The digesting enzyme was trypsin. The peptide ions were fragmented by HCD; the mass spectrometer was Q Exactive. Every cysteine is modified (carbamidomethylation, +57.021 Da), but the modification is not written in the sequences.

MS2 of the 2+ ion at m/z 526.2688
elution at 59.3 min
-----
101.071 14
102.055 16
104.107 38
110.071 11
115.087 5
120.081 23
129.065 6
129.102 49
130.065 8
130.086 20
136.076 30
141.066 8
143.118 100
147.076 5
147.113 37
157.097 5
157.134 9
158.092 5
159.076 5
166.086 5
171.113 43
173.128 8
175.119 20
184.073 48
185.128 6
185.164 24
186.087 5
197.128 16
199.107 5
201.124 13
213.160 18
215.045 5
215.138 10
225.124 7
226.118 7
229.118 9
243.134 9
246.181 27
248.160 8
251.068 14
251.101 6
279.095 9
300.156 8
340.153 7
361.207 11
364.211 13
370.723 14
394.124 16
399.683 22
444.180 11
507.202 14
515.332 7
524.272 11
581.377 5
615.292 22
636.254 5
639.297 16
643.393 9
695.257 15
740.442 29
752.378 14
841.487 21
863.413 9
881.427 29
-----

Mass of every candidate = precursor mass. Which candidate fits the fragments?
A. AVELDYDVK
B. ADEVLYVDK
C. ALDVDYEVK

AVELDYDVK, choice A.

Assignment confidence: 99%
Peak labels:
102.055	imm. E
129.102	y1-18
130.086	y1-17
136.076	imm. Y
143.118	a2
147.113	y1
171.113	b2
246.181	y2
300.156	b3
361.207	y3
394.124	int DYD
524.272	y4
639.297	y5
752.378	y6
863.413	y7-18
881.427	y7